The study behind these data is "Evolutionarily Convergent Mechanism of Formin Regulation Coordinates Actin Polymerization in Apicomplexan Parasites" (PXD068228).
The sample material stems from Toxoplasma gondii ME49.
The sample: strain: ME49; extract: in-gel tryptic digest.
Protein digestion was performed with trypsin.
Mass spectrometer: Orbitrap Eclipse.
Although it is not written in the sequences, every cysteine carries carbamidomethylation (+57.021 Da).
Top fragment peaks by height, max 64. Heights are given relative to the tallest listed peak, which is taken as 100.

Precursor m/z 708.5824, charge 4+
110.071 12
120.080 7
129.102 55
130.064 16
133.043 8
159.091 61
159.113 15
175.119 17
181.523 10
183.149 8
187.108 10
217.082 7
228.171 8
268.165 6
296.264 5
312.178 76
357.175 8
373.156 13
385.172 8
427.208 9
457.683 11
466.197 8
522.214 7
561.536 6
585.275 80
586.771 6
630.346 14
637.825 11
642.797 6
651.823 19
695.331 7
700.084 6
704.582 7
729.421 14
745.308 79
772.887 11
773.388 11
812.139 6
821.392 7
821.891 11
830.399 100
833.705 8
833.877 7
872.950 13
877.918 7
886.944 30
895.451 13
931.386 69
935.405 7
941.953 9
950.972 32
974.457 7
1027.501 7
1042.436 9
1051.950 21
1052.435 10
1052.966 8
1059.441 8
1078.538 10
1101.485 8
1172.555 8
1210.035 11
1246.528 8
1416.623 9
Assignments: [(830.399, "b15++"), (585.275, "y5+"), (745.308, "y6+"), (312.178, "y2+"), (931.386, "y7+"), (159.091, "W immonium"), (950.972, "b17++"), (886.944, "b16++"), (1051.950, "y17++"), (651.823, "b12++"), (175.119, "y1+"), (159.113, "VS-CO internal"), (729.421, "b7+"), (630.346, "b6+"), (373.156, "y6++"), (110.071, "H immonium"), (457.683, "y7-NH3++"), (773.388, "b14++ 13C"), (821.891, "b15-NH3++"), (772.887, "b14++"), (1078.538, "b10+"), (187.108, "VS internal"), (941.953, "b17-H2O++"), (427.208, "y3+"), (1101.485, "y18++"), (133.043, "C(cam) immonium"), (228.171, "b2+"), (357.175, "DIQ internal"), (1059.441, "y8+"), (466.197, "y7++"), (821.392, "b15-H2O++"), (120.080, "F immonium"), (833.877, "y13++"), (217.082, "SE internal"), (586.771, "y9++")]
Assignment: KVSVSEVSFDSHIEDIQWCGTDHR
Match probability: 99%
Could also be: none
Modifications: only the fixed ones | Formula: C121H183N35O42S | Calculated monoisotopic mass: 2830.2981 Da | Precursor mass error: +0.9 ppm | Bond coverage: 15 of 23 | From protein: Sortilin, putative (TGME49_290160, S8F3E1) | Residues: 130-153 | Organism: Toxoplasma gondii | Precursor neutral mass: 2830.300 Da | Residues the ladder does not order: K1-V2, S3-E6, S8-D10, I13-E14, G20-T21